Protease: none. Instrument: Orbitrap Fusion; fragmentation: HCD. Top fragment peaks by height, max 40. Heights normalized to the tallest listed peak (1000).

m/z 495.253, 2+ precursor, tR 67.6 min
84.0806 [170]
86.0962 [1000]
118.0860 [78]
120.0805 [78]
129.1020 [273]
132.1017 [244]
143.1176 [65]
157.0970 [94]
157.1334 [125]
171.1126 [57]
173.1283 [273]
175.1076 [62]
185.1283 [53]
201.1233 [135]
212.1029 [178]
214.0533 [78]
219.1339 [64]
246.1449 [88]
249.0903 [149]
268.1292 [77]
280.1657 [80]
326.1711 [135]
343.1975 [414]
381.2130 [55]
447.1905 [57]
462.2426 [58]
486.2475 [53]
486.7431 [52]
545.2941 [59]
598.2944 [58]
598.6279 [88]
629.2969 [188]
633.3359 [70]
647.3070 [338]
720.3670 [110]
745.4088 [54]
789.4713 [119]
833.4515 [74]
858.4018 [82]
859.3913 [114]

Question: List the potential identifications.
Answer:
  TM(ox)PTSLPNL (prob. 99%)

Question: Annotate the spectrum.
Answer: [(86.0962, "imm L/I"), (132.1017, "y1"), (173.1283, "int SL-28"), (201.1233, "int SL"), (212.1029, "int PN"), (246.1449, "y2"), (249.0903, "b2"), (326.1711, "y3-17"), (343.1975, "y3"), (447.1905, "b4"), (486.2475, "precursor-18(2+)"), (486.7431, "precursor-17(2+)"), (629.2969, "b6-18"), (647.3070, "b6"), (858.4018, "b8")]